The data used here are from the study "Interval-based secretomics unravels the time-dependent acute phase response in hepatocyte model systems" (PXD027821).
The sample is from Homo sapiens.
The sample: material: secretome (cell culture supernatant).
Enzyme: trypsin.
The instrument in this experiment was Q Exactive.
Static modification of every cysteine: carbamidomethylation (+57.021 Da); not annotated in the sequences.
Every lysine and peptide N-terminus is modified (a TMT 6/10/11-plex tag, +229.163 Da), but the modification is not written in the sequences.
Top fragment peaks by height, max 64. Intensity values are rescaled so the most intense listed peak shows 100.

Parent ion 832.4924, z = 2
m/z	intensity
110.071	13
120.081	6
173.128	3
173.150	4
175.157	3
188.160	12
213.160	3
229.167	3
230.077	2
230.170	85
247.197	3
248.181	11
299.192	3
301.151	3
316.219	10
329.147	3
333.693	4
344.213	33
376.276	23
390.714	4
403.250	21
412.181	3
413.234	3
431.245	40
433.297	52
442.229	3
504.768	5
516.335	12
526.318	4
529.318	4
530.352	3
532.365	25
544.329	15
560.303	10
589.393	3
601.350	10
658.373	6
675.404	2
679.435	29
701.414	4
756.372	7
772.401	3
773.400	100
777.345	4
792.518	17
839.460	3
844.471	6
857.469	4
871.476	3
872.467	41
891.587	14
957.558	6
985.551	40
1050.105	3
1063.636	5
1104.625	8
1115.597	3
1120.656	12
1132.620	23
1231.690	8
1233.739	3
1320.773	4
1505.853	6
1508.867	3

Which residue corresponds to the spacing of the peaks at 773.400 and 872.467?
It works out to 99.067, which fits valine (V) (residue mass 99.068).

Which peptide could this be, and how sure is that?
  NSLGGDVLFVGK [99%]

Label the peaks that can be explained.
120.08	immonium F
213.16	internal VL
230.08	internal GGD
230.17	tag ion
316.22	a_1
329.15	internal GGDV
344.21	b_1
376.28	y_1
403.25	a_2
413.23	b_2-H2O
431.25	b_2
433.30	y_2
516.34	a_3
526.32	b_3-H2O
532.37	y_3
544.33	b_3
601.35	b_4
658.37	b_5
679.44	y_4
756.37	b_6-NH3
773.40	b_6
792.52	y_5
844.47	a_7
872.47	b_7
891.59	y_6
957.56	a_8
985.55	b_8
1063.64	y_8
1104.63	a_9
1115.60	b_9-NH3
1120.66	y_9
1132.62	b_9
1231.69	b_10
1233.74	y_10
1320.77	y_11

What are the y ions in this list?
y1, y2, y3, y4, y5, y6, y8, y9, y10 and y11.

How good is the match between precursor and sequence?
Taking 832.4928 as the calculated m/z, the error equals -0.5 ppm.

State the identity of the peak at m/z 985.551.
m/z 985.551 represents b_8, namely the first 8 residues (NSLGGDVL), charge 1+.